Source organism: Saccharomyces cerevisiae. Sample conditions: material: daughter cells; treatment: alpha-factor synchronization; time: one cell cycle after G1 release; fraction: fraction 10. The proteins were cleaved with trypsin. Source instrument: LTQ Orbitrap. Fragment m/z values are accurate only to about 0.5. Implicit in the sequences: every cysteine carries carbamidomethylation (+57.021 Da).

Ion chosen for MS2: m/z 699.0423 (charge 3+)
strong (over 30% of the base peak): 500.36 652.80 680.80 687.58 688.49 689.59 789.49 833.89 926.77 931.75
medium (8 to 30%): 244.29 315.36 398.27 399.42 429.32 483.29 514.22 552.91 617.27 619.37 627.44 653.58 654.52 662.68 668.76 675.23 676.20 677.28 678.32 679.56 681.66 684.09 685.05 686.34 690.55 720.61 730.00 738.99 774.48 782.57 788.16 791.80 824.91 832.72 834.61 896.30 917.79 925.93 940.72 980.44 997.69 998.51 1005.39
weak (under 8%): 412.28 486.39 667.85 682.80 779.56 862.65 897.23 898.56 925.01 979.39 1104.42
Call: SQAQVYQSIVEAATLANAPK[Label:13C(6)]
How sure: very likely
Next best: none found
Formula: C85[13C]6H149N25O31 | Theoretical neutral mass: 2094.1053 Da | Precursor mass error: -0.1 ppm | Share of listed intensity explained: 25% | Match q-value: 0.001 | From protein: General negative regulator of transcription subunit 1 (CDC39, P25655) | Location: 733-752 | Protein's organism: Saccharomyces cerevisiae | Precursor neutral mass: 2094.105 Da | Residues whose order the peaks leave open: S1-Q2, A3-V5, Q7-V10, L15-K20
Peak labels: {"619.37": "y_6", "720.61": "y_7", "862.65": "y_9", "940.72": "y_18(2+)", "514.22": "b_5", "677.28": "b_6", "1104.42": "b_10", "552.91": "b_10(2+)", "617.27": "b_11(2+)", "652.80": "b_12(2+)", "738.99": "b_14(2+)", "774.48": "y_8-NH3", "931.75": "y_18-H2O(2+)", "398.27": "b_4-NH3", "730.00": "b_14-H2O(2+)", "486.39": "a_5", "791.80": "y_15(2+) or y_8"}